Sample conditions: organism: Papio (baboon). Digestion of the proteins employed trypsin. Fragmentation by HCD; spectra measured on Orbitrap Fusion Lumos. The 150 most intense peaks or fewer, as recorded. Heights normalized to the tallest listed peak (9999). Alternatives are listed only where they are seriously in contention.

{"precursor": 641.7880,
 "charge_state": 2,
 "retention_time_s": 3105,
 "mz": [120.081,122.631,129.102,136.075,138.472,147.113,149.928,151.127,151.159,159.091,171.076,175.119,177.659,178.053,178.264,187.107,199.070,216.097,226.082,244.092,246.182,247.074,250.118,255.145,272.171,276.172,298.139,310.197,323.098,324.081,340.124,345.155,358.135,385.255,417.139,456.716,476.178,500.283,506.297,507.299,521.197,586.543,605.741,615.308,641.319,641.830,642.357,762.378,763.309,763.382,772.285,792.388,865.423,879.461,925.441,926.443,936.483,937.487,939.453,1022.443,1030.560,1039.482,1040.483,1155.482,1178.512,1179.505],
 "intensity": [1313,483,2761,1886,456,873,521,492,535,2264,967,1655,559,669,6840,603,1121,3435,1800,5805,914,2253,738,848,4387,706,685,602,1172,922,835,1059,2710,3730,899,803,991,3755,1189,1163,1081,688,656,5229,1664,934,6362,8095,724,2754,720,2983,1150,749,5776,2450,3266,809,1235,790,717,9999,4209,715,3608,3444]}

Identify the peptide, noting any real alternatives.
1) NENYFDDIPR (prob. 0.99)

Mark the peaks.
1039.482 [y8] | 762.378 [y6] | 244.092 [b2] | 925.441 [y7] | 615.308 [y5] | 272.171 [y2] | 1040.483 [y8 isotope] | 500.283 [y4] | 385.255 [y3] | 216.097 [a2] | 763.382 [y6 isotope] | 358.135 [b3] | 926.443 [y7 isotope] | 136.075 [imm(Y)] | 226.082 [b2-18] | 175.119 [y1] | 120.081 [imm(F)] | 521.197 [b4] | 255.145 [y2-17] | 340.124 [b3-18]

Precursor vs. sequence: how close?
The calculated m/z is 641.7886, so the error is -0.9 ppm.

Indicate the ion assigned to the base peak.
You are looking at y8 at m/z 1039.482, which corresponds to the last 8 residues (NYFDDIPR), charge 1+.